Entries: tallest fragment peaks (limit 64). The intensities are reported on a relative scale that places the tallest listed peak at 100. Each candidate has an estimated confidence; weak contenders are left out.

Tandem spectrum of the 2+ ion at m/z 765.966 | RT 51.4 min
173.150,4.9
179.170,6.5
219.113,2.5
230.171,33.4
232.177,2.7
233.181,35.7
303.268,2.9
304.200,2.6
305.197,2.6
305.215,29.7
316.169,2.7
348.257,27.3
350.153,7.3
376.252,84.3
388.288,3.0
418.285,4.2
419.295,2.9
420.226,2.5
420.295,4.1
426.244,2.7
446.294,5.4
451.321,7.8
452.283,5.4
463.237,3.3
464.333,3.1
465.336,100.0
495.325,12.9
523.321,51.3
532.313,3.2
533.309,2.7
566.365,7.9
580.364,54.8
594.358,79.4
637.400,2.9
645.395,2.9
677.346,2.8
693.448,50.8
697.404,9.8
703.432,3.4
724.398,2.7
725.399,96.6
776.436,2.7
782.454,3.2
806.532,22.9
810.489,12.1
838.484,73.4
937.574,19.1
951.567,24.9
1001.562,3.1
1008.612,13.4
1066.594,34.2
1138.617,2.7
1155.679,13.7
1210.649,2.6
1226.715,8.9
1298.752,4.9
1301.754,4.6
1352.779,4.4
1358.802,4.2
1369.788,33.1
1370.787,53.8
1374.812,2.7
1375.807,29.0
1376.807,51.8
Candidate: no confident match
Measured neutral mass: 1529.917 Da

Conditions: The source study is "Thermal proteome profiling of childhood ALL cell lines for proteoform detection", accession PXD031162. Sample organism: Homo sapiens. Conditions of this sample: material: cells; health: childhood B cell precursor acute lymphoblastic leukemia; extract: soluble protein after heat treatment; fraction: 56. The sample was digested using trypsin. Acquired on Q Exactive HF with HCD.